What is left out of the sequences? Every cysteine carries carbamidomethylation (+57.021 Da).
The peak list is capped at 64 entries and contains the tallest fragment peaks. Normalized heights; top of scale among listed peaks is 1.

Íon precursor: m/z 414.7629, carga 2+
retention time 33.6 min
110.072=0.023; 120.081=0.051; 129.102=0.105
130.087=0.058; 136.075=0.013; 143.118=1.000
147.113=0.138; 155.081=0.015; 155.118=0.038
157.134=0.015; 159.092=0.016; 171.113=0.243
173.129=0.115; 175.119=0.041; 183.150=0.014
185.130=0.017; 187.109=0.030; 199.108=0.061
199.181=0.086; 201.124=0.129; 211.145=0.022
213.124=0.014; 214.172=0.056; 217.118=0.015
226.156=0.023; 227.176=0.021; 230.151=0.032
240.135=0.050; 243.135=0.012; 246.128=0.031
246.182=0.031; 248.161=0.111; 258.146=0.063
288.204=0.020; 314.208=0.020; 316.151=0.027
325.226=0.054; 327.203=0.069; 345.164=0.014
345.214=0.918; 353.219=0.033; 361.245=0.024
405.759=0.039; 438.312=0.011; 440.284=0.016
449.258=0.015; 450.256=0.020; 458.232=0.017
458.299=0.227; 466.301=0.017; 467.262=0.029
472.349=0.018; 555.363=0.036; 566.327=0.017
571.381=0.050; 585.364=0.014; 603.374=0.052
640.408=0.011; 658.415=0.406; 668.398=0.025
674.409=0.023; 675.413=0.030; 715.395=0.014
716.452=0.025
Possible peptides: {"GLSIIPTK": 0.99}
Mods: none | Calculated mass: 827.5117 Da | Bonds covered: 6 of 7 | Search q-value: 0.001 | Taxon: Danio rerio | Neutral mass: 827.511 Da | Order not fixed by the main ion series: G1-L2
Ions assigned: 129.10 [y1-18], 130.09 [y1-17], 143.12 [a2], 147.11 [y1], 171.11 [b2], 173.13 [int(LS-28)], 183.15 [int(IP-28)], 199.11 [int(PT)], 199.18 [int(II-28)], 201.12 [int(LS)], 211.15 [int(IP)], 227.18 [int(II)], 230.15 [a3], 240.14 [b3-18], 248.16 [y2], 258.15 [b3], 314.21 [int(LSI)], 327.20 [y3-18], 345.21 [y3], 353.22 [b4-18], 405.76 [prec-18^2], 440.28 [y4-18], 458.30 [y4], 466.30 [b5-18], 571.38 [y5], 640.41 [y6-18], 658.42 [y6]
Further peaks fit a co-eluting peptide: KPGPSVSDLIVK, charge 3, m/z 413.91; its peaks: 226.16 [b2], 246.18 [y2], 467.26 [b5], 472.35 [y4], 566.33 [b6], 674.41 [y6]

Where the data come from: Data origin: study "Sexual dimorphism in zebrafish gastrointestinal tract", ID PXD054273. The sample material stems from Danio rerio. Cleaved with trypsin. Instrument = Q Exactive HF; fragmentation = HCD.